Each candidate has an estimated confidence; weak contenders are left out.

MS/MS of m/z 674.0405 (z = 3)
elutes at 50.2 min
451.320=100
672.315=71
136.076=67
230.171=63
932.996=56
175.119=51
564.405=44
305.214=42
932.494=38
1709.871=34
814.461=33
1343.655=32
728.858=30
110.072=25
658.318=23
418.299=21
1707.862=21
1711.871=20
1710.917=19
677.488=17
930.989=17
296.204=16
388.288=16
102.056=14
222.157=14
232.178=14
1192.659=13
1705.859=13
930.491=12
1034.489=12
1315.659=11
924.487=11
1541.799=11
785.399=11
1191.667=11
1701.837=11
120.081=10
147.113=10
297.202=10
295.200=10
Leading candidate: [+304.2071]-SMREEGGYEIIK[+304.2071] - 90%
PTMs: a TMTpro tag on the N-terminus and a TMTpro tag on K12
Chemical formula: C76[13C]14H148N18[15N]4O27S
Theoretical neutral mass: 2019.0956 Da
Precursor mass error: +2.0 ppm
Share of listed intensity explained: 39%
Bond coverage: 3 of 11
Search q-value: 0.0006
Neutral mass: 2019.100 Da
Residues the ladder does not order: S1-E9
Peak annotations:
* 102.056 = imm E
* 136.076 = imm Y
* 305.214 = intact tag
* 451.320 = y(1)
* 564.405 = y(2)
* 672.315 = b(9)^2
* 677.488 = y(3)
* 728.858 = b(10)^2
* 785.399 = b(11)^2
* 1034.489 = b(7)-NH3

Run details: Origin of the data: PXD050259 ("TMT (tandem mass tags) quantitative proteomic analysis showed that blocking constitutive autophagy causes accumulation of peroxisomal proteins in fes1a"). Species: Arabidopsis thaliana. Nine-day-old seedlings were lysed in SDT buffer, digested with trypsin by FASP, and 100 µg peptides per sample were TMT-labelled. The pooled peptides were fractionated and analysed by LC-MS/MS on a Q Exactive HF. Digestion of the proteins employed trypsin. The measurements used Q Exactive HF as the mass spectrometer and HCD for fragmentation.